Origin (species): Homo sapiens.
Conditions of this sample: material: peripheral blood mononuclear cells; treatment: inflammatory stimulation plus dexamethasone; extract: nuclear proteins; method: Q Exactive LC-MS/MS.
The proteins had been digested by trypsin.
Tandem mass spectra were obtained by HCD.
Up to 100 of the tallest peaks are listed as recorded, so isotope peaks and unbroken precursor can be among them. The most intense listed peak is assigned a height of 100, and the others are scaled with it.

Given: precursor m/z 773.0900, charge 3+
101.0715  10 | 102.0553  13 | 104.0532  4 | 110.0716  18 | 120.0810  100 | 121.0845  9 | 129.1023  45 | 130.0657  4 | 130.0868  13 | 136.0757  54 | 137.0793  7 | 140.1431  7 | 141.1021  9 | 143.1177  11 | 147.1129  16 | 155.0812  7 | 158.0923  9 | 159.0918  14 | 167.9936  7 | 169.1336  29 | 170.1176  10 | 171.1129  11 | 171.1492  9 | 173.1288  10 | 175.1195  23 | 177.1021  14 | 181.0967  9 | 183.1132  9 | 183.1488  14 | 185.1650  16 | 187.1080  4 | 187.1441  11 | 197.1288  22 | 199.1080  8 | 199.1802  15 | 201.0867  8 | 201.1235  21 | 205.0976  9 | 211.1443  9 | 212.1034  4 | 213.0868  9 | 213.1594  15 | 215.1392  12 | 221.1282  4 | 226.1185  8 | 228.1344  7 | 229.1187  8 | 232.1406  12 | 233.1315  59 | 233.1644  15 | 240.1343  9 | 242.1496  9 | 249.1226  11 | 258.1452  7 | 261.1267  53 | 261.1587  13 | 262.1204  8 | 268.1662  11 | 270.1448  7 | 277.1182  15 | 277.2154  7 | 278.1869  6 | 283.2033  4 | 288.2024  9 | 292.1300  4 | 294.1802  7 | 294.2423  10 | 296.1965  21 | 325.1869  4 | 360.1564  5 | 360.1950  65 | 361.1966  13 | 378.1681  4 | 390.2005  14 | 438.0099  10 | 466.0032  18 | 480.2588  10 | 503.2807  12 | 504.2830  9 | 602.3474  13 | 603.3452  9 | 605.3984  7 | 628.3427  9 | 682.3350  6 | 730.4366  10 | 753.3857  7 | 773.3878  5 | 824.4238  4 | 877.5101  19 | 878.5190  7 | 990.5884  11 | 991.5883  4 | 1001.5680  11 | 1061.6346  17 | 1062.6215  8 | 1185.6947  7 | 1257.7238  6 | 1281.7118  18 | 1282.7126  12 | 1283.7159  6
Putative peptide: M[+15.9949]LVLFETSVGYAIFKVLNEK, probability 0.99
Mass error: +1.8 ppm
Taxon: Homo sapiens
Identified fragments:
imm(E): 102.0553
imm(M): 104.0532
imm(F): 120.0810
imm(F) iso1: 121.0845
y1-H2O: 129.1023
y2-NH3++: 130.0657
y1-NH3: 130.0868
imm(Y): 136.0757
imm(Y) iso1: 137.0793
y1: 147.1129
b2-CH4SO: 197.1288
a2: 233.1315
y2-H2O: 258.1452
b2: 261.1267
internal-GYA: 292.1300
b3-CH4SO: 296.1965
b3: 360.1950
b3 iso1: 361.1966
y3: 390.2005
y4: 503.2807
y5: 602.3474
y5 iso1: 603.3452
y6: 730.4366
y7: 877.5101
y7 iso1: 878.5190
y8: 990.5884
y8 iso1: 991.5883
y9: 1061.6346
y11: 1281.7118
y11 iso1: 1282.7126
y11 iso2: 1283.7159